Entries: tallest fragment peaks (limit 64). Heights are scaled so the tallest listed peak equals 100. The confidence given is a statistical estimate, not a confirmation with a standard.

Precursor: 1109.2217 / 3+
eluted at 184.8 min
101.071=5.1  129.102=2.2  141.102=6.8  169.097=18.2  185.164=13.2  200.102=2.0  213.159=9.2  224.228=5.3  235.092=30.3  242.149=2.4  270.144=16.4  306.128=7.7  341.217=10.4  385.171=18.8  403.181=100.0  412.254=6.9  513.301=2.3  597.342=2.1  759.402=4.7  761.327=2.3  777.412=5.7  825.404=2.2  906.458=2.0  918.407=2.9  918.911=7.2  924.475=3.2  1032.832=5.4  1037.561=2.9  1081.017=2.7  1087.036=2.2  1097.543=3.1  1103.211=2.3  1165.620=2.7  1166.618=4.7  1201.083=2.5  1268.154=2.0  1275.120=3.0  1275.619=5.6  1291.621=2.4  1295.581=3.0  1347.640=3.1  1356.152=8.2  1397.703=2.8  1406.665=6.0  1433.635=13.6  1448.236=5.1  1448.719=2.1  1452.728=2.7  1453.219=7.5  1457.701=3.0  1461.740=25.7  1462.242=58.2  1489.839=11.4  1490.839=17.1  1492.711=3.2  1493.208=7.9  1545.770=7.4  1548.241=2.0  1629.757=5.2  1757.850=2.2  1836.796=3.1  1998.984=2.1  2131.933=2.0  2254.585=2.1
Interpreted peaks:
101.071 → imm(Q)
141.102 → int. PA-CO
169.097 → int. PA
185.164 → a2
200.102 → int. QA
213.159 → b2
235.092 → y2
242.149 → int. IQ
270.144 → int. PAT
306.128 → y3
341.217 → b3
385.171 → y4-H2O
403.181 → y4
412.254 → b4
513.301 → b5
759.402 → b7-H2O
777.412 → b7
906.458 → b8-H2O
918.407 → y17(2+)
918.911 → y17(2+) 13C
924.475 → b8
1037.561 → b9
1103.211 → prec-NH3(3+)
1165.620 → b10
1166.618 → b10 13C
1201.083 → y22(2+)
1347.640 → y24-NH3(2+)
1356.152 → y24(2+)
1406.665 → y25(2+)
1452.728 → b26-H2O(2+)
1453.219 → b26-NH3(2+)
1461.740 → b26(2+)
1462.242 → b26(2+) 13C
1489.839 → b13
1490.839 → b13 13C
1492.711 → y27(2+)
1493.208 → y27(2+) 13C
1545.770 → b28(2+)
1548.241 → y28-NH3(2+)
Top candidate: VIQATTYFLQKPVPGFEELKDETSAEPATD as its M+1 isotope [fairly high, 90%]
Elemental formula: C150H230N34O51
Calculated monoisotopic mass: 3323.6449 Da
Explained intensity: 84%
Protein match: Protein farnesyltransferase subunit beta (FNTB, P49356)
Residues whose order the peaks leave open: V1-I2, K11-V13, P14-E26, T29-D30

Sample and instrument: Species sampled: Homo sapiens. Sample conditions: material: cells; strain: 143B.TK- and its rho0 derivative (mixed); method: SILAC labelling, Q Exactive; silac mix: rho0 cells versus parental 143B.TK- cells; fraction: pH 8. The data were collected using HCD fragmentation.